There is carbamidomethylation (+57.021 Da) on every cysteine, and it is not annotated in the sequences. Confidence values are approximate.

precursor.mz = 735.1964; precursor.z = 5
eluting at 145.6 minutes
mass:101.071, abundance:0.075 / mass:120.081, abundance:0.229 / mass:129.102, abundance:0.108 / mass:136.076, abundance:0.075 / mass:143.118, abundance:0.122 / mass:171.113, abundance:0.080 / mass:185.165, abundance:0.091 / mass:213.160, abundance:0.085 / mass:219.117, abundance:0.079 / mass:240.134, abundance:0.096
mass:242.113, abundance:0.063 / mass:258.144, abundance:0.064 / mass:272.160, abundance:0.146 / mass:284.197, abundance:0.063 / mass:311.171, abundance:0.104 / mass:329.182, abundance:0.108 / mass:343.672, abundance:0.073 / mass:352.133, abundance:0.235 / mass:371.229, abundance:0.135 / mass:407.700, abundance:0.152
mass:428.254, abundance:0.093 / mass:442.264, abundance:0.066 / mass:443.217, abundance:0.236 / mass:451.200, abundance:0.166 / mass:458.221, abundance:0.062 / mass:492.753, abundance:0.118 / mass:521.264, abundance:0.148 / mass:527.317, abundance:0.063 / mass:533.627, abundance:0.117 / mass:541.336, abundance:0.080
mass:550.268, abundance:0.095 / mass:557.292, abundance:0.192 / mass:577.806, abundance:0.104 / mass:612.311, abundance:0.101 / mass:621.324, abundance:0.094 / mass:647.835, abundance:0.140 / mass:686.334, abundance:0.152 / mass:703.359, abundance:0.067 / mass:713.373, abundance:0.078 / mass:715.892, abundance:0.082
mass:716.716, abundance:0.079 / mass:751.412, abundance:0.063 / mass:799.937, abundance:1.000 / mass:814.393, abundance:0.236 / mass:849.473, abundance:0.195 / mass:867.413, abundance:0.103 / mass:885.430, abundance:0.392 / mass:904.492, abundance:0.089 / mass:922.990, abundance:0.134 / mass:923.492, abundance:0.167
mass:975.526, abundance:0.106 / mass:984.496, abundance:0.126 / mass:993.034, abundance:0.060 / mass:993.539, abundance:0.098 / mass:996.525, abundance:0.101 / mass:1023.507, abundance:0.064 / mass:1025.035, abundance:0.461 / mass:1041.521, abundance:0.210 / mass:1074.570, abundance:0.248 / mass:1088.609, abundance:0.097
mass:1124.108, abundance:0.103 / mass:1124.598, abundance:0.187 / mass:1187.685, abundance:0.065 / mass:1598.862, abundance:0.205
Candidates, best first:
  TPTSAVEQAVGISAIVVGFM(ox)VPAGWVLAHLESYKK | weak, 55%
  PTTSAVEQAVGISAIVVGFM(ox)VPAGWVLAHLESYKK | weak, 40%
Measured neutral mass: 3670.946 Da
What each peak is (first sequence): 101.071 -> immonium Q | 120.081 -> immonium F | 129.102 -> y(1)-H2O | 136.076 -> immonium Y | 171.113 -> a(2) | 185.165 -> internal-IV-CO | 213.160 -> internal-IV | 240.134 -> internal-SAV-H2O | 258.144 -> internal-SAV | 272.160 -> a(3) | 284.197 -> internal-AIV | 329.182 -> internal-GISA | 352.133 -> internal-GFM(ox) | 371.229 -> internal-SAIV | 451.200 -> internal-VGFM(ox) | 458.221 -> b(5) | 533.627 -> y(14)+++ | 557.292 -> b(6) | 686.334 -> b(7) | 715.892 -> y(12)++ | 716.716 -> y(19)+++ | 751.412 -> y(13)++ | 799.937 -> y(14)++ | 814.393 -> b(8) | 849.473 -> y(15)++ | 867.413 -> b(9)-H2O | 885.430 -> b(9) | 904.492 -> y(7) | 922.990 -> y(16)++ | 923.492 -> y(16)++ isotope | 975.526 -> y(8) | 984.496 -> b(10) | 993.034 -> y(18)-CH4SO++ | 993.539 -> y(18)-CH4SO++ isotope | 996.525 -> y(17)++ | 1023.507 -> b(11)-H2O | 1025.035 -> y(18)++ | 1041.521 -> b(11) | 1074.570 -> y(19)++ | 1088.609 -> y(9) | 1124.108 -> y(20)++ | 1187.685 -> y(10) | 1598.862 -> y(14)

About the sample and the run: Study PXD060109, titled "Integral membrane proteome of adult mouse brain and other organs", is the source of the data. Sample organism: Mus musculus. Conditions of this sample: genotype: wild type; material: heart; extract: integral membrane fraction (carbonate-extracted); time: adult. Enzyme used for proteolysis: trypsin.